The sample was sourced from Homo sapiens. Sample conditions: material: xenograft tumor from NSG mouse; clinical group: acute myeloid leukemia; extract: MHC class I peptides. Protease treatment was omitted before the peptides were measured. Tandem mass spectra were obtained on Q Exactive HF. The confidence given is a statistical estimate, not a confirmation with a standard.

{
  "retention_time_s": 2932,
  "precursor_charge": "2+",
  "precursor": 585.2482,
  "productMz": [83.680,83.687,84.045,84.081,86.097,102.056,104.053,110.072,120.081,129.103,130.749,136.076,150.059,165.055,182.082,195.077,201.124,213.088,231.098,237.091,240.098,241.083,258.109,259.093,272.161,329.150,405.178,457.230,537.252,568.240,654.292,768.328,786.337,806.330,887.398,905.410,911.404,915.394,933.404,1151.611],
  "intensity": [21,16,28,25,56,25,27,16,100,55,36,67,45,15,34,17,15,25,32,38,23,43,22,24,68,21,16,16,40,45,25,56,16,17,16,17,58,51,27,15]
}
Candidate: EEEQRNFSM, near certain, 99%
Theoretical neutral mass: 1168.4819 Da
Share of listed intensity explained: 48%
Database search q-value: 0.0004
From protein: GRB10-interacting GYF protein 2 (GIGYF2, Q6Y7W6)
Species: Homo sapiens
Neutral mass: 1168.482 Da
Order not fixed by the main ion series: E3-N6
Ions assigned:
84.05 imm(E-H2O)
102.06 a1
104.05 imm(M)
120.08 imm(F)
150.06 y1
231.10 a2
237.09 y2
240.10 EQ-H2O internal
241.08 b2-H2O
258.11 EQ internal
259.09 b2
768.33 b6-H2O
786.34 b6
905.41 a7
911.40 y7
915.39 b7-H2O
933.40 b7